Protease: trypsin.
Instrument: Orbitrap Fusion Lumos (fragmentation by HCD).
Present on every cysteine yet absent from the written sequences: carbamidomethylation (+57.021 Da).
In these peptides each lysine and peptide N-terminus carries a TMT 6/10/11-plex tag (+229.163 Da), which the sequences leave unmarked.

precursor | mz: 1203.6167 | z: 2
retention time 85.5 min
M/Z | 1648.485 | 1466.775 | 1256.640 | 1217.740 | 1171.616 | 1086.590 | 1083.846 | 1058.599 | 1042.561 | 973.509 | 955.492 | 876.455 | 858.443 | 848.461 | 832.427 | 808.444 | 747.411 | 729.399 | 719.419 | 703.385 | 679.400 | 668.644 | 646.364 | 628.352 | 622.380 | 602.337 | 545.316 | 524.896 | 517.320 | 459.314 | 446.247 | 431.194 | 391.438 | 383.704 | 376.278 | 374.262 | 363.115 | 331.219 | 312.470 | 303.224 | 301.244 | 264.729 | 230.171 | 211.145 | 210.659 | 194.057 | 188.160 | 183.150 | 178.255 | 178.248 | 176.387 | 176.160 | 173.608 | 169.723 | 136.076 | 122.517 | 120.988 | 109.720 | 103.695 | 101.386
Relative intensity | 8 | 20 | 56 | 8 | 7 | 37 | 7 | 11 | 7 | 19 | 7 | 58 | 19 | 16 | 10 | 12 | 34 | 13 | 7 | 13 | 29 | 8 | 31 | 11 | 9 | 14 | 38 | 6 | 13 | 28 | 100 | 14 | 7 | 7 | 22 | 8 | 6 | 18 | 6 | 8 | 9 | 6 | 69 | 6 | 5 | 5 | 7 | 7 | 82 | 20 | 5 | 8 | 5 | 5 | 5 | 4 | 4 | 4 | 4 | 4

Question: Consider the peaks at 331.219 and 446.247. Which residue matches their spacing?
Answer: Here the gap is 115.028, a match for aspartate (D) with its residue mass of 115.027.

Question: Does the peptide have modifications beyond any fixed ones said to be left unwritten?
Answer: Yes, this peptide carries oxidation on M16.

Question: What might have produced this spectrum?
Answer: TDVTTEPLPSYTEGYM[Oxidation]K (99%)

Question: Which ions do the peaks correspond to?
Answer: 446.247 -> b2, 230.171 -> intact tag, 876.455 -> b6, 1256.640 -> y9-CH4SO, 545.316 -> b3, 1086.590 -> b8, 747.411 -> b5, 646.364 -> b4, 679.400 -> y4-CH4SO, 459.314 -> y2-CH4SO, 376.278 -> y1, 1466.775 -> y11-CH4SO, 973.509 -> b7, 858.443 -> b6-H2O, 331.219 -> b1, 848.461 -> a6, 517.320 -> a3, 729.399 -> b5-H2O, 808.444 -> y5-CH4SO, 1058.599 -> a8, 628.352 -> b4-H2O, 622.380 -> y3-CH4SO, 303.224 -> a1, 183.150 -> PL-CO internal, 955.492 -> b7-H2O, 719.419 -> a5, 1171.616 -> prec-CH4SO++, 211.145 -> PL internal, 136.076 -> Imm-Y

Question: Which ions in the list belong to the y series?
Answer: y1.

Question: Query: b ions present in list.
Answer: b1, b2, b3, b4, b5, b6, b7 and b8.

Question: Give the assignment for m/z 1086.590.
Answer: That peak, m/z 1086.590, is b8: the first 8 residues (TDVTTEPL), charge 1+.

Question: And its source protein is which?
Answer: 4Fe-4S ferredoxin iron-sulfur binding domain protein (Dhaf_4620, B8FXM0), residues 214 to 230.